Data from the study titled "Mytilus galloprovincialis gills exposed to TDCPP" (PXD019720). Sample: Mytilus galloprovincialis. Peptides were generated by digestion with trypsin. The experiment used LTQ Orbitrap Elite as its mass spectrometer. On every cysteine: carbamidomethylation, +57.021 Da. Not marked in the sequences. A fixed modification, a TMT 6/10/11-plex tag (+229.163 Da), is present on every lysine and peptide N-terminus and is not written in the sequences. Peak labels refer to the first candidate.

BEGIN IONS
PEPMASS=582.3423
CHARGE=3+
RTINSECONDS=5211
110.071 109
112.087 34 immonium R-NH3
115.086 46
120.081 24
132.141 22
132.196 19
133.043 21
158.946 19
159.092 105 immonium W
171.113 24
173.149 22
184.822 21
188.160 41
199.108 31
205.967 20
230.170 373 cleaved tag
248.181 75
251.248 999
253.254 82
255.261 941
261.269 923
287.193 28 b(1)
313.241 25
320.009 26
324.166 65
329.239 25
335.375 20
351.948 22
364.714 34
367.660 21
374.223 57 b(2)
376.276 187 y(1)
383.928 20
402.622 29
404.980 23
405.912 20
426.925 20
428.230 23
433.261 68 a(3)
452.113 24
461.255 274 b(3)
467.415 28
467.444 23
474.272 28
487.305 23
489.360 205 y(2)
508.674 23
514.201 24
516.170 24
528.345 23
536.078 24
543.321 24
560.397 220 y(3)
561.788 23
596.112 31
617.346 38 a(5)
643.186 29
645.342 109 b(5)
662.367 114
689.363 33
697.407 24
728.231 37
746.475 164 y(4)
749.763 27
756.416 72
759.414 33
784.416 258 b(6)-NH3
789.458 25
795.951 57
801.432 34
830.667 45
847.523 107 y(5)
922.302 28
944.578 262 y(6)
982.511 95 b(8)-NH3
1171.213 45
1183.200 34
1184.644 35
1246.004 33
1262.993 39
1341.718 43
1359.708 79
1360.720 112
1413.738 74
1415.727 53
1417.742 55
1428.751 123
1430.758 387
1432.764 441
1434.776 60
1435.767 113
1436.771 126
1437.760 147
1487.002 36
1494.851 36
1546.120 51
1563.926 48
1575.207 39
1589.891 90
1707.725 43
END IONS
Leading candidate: GSSPSRPTWALK 0.99
Elemental formula: C73[13C]8H131N19[15N]2O21 | Share of listed intensity explained: 27% | Protein: WSC domain-containing protein (MGAL_10B035930, A0A8B6FL04) | Organism: Mytilus galloprovincialis